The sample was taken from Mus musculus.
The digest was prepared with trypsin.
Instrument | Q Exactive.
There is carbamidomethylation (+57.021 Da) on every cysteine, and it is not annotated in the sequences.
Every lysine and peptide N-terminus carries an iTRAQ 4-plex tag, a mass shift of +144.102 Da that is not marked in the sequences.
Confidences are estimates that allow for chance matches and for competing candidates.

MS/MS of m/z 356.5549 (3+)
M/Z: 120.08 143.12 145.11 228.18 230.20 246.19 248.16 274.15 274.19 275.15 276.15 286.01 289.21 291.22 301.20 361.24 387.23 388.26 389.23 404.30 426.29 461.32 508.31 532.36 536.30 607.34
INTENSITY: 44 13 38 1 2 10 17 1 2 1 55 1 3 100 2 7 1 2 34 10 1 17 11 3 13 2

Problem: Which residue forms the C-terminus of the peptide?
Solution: K (lysine).

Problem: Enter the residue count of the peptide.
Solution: The peptide is 7 residues long.

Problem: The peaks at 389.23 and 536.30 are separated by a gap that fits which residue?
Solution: The distance between the peaks is 147.07, which fits the residue mass of phenylalanine (F), 147.07.

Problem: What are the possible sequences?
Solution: MIFAGIK (high, 99%)

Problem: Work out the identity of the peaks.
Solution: y1 (291.22), y2 (404.30), y3 (461.32), y4 (532.36), b1 (276.15), b2 (389.23), b3 (536.30), b4 (607.34), y1-NH3 (274.19), a1 (248.16), a2 (361.24), a3 (508.31), imm. F (120.08), cleaved tag (145.11)

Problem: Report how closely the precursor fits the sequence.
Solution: m/z calculated: 356.5557. Resulting error: -2.2 ppm.

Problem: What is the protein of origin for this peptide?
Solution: Cytochrome c, testis-specific (Cyct, P00015), residues 81 to 87; number of other genes with the same peptide: 3.

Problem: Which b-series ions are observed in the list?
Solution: b1, b2, b3 and b4.

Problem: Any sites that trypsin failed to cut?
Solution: The peptide contains none.